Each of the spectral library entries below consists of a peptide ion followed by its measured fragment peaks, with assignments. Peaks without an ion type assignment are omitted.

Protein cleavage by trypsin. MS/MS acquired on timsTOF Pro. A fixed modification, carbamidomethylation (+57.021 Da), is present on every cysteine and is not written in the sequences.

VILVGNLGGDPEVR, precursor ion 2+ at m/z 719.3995
213.161 5 b2
326.244 16 b3
500.281 19 y4
596.375 7 b6
672.329 7 y6
709.457 9 b7
729.352 73 y7
842.427 18 y8
938.520 16 b10
956.477 22 y9
996.462 16 y10-NH3
1013.495 74 y10
1112.562 100 y11
1225.650 55 y12
Chance of being right: 0.99

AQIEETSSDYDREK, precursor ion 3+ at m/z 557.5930
491.221 6 y8-H2O++
500.224 3 y8++
571.268 3 b5
606.764 3 y10-NH3++
710.346 19 y5
727.328 5 y12-H2O++
807.343 3 y6-H2O
825.363 11 y6
912.401 9 y7
999.428 31 y8
1100.484 64 y9
1211.517 10 y10-H2O
1229.513 29 y10
1340.561 36 y11-H2O
1358.556 64 y11
1471.633 100 y12
1581.694 22 y13-H2O
1582.671 67 y13-NH3
1599.704 11 y13
Chance of being right: 0.90

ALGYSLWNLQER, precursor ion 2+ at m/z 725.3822
492.246 6 b5
545.304 11 y4
596.287 13 y9-NH3++
633.310 14 y10++
659.343 73 y5
845.412 100 y6
958.506 47 y7
1045.540 50 y8
Chance of being right: 0.99

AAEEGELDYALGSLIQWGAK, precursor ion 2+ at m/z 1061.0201
272.125 3 b3
275.170 3 y3
461.248 10 y4
559.237 5 a6
587.226 17 b6
589.312 16 y5
700.313 11 b7
702.381 5 y6
815.343 5 b8
959.528 29 y9
1049.430 13 b10
1054.590 4 y10-H2O
1143.653 18 y11
1144.509 5 b11-H2O
1162.511 4 b11
2121.030 100 precursor
Chance of being right: 0.99